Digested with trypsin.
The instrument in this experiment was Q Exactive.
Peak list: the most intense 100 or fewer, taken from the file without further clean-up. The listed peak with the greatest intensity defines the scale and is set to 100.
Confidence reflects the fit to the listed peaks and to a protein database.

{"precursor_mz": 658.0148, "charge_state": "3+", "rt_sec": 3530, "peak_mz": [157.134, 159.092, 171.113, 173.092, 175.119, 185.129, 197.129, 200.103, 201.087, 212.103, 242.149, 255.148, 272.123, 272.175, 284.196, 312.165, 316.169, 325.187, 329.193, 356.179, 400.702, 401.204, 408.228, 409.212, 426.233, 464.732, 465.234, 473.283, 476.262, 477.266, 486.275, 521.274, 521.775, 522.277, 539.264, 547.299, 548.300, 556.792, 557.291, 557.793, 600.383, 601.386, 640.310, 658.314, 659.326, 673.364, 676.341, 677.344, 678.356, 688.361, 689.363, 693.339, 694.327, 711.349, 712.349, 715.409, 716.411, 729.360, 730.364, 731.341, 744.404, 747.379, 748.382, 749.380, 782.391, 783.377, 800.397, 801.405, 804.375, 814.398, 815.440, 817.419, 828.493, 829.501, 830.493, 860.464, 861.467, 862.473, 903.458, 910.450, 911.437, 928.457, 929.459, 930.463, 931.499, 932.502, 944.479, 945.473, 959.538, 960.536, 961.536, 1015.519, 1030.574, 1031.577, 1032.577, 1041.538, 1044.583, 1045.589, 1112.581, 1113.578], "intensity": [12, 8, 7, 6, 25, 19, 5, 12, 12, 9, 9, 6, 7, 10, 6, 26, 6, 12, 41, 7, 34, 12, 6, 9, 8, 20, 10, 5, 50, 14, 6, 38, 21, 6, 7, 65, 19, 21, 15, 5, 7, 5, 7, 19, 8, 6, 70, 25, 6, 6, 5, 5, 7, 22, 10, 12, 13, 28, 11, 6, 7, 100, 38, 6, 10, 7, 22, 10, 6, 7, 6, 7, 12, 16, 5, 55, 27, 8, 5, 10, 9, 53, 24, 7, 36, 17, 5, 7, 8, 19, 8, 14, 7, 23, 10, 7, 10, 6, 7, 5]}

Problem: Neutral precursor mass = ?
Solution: Using (m/z − 1.00728) × 3, the mass is 1971.023 Da.

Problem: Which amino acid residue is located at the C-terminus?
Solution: Arginine, R.

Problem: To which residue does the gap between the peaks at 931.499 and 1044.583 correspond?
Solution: The residue mass of leucine or isoleucine (L/I) is 113.084, which matches the gap of 113.084.

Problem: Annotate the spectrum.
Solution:
m/z 175.12: y(1) +R
m/z 329.19: y(3) +PG
m/z 476.26: y(4) +F
m/z 547.30: y(5) +A
m/z 676.34: y(6) +E
m/z 747.38: y(7) +A
m/z 860.46: y(8) +L
m/z 931.50: y(9) +A
m/z 1044.58: y(10) +L
m/z 212.10: b(2) +NP
m/z 325.19: b(3) +L
m/z 426.23: b(4) +T
m/z 729.36: b(7) +MTA
m/z 800.40: b(8) +A
m/z 928.46: b(9) +Q
m/z 1041.54: b(10) +L
m/z 1112.58: b(11) +A
m/z 312.17: y(3)-NH3
m/z 408.23: b(4)-H2O
m/z 409.21: b(4)-NH3
m/z 539.26: b(5)-H2O
m/z 640.31: b(6)-H2O
m/z 711.35: b(7)-H2O
m/z 782.39: b(8)-H2O
m/z 783.38: b(8)-NH3
m/z 910.45: b(9)-H2O
m/z 911.44: b(9)-NH3
m/z 157.13: internal LA-CO
m/z 173.09: internal TA
m/z 185.13: internal LA
m/z 200.10: internal AQ
m/z 201.09: internal AE
m/z 242.15: internal QL
m/z 272.12: internal AEA
m/z 477.27: y(4) iso1
m/z 548.30: y(5) iso1
m/z 677.34: y(6) iso1
m/z 712.35: b(7)-H2O iso1
m/z 730.36: b(7) iso1
m/z 748.38: y(7) iso1
m/z 749.38: y(7) iso2
m/z 801.41: b(8) iso1
m/z 861.47: y(8) iso1
m/z 862.47: y(8) iso2
m/z 929.46: b(9) iso1
m/z 930.46: b(9) iso2
m/z 932.50: y(9) iso1
m/z 1045.59: y(10) iso1
m/z 1113.58: b(11) iso1

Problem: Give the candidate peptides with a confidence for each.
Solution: NPLTMTAAQLALAEAFPGR
Reliability: 0.98

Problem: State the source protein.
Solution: Luciferase-like domain-containing protein (FRAAL0072, Q0RUI5), residues 86 to 104.